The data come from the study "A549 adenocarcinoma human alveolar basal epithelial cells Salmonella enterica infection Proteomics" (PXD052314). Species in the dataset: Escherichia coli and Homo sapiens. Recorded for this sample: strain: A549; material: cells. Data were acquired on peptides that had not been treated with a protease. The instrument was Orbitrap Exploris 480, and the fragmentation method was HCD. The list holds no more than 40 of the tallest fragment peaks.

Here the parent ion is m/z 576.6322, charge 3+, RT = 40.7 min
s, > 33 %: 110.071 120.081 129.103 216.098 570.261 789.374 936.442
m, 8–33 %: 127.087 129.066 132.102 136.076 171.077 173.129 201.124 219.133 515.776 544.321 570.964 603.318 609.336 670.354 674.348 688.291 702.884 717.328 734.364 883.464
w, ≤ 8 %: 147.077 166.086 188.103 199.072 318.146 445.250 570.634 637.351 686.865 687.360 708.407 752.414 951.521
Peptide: SRNPDFKGGVSVAGHSL
Confidence in the match: 90%
Precursor mass error: -0.2 ppm
Share of listed intensity explained: 35%
Bond coverage: 7 of 16
From protein: SEC23-interacting protein (SEC23IP, Q9Y6Y8)
Measured neutral mass: 1726.875 Da
Marked peaks: 110.071 = immonium H | 120.081 = immonium F | 570.261 = b5 | 717.328 = b6 | 219.133 = y2 | 132.102 = y1 | 201.124 = y2-H2O | 883.464 = y10 | 670.354 = y7 | 734.364 = y15-NH3^2 | 570.964 = precursor-NH3^3 | 570.634 = precursor-H2O^3 | 686.865 = b14^2